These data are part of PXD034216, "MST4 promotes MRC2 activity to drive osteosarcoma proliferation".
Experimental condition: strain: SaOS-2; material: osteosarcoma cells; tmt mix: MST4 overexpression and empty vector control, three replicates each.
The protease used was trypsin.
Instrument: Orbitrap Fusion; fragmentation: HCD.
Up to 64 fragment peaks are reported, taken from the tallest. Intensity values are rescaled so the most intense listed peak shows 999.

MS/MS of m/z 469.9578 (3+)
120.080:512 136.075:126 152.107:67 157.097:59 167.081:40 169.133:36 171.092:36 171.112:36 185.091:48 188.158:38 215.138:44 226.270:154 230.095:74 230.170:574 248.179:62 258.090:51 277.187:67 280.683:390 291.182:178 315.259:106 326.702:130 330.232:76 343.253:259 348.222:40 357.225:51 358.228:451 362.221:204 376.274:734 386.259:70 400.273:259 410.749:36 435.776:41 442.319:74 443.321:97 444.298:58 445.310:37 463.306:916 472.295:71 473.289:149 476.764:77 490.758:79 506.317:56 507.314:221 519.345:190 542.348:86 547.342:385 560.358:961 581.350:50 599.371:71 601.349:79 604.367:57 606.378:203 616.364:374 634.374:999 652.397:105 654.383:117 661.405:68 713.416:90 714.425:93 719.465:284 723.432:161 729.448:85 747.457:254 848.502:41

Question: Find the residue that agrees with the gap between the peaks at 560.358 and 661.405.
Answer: Between the peaks lies a gap of 101.047, matching threonine (T), for which the residue mass is 101.048.

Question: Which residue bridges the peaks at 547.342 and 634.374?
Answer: The interval measures 87.032 and matches serine (S), residue mass 87.032.

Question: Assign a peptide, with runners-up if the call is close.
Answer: (+229.16)-LGFSLTPSK(+229.16), 0.99

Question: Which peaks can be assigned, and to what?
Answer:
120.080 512 Imm-F
136.075 126 ?
152.107 67 ?
157.097 59 internal PS-28
167.081 40 internal PS-18
169.133 36 ?
171.092 36 ?
171.112 36 ?
185.091 48 internal PS
188.158 38 ?
215.138 44 internal LT
226.270 154 ?
230.095 74 ?
230.170 574 intact tag
248.179 62 ?
258.090 51 ?
277.187 67 ?
280.683 390 y3^2+
291.182 178 ?
315.259 106 a1
326.702 130 ?
330.232 76 ?
343.253 259 b1
348.222 40 ?
357.225 51 ?
358.228 451 ?
362.221 204 ?
376.274 734 y1
386.259 70 ?
400.273 259 b2
410.749 36 ?
435.776 41 ?
442.319 74 ?
443.321 97 ?
444.298 58 ?
445.310 37 ?
463.306 916 y2
472.295 71 ?
473.289 149 ?
476.764 77 ?
490.758 79 ?
506.317 56 ?
507.314 221 ?
519.345 190 a3
542.348 86 y3-18
547.342 385 b3
560.358 961 y3
581.350 50 ?
599.371 71 ?
601.349 79 ?
604.367 57 ?
606.378 203 a4
616.364 374 b4-18
634.374 999 b4
652.397 105 ?
654.383 117 ?
661.405 68 y4
713.416 90 ?
714.425 93 ?
719.465 284 a5
723.432 161 ?
729.448 85 b5-18
747.457 254 b5
848.502 41 b6

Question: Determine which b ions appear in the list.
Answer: b1, b2, b3, b4, b5 and b6.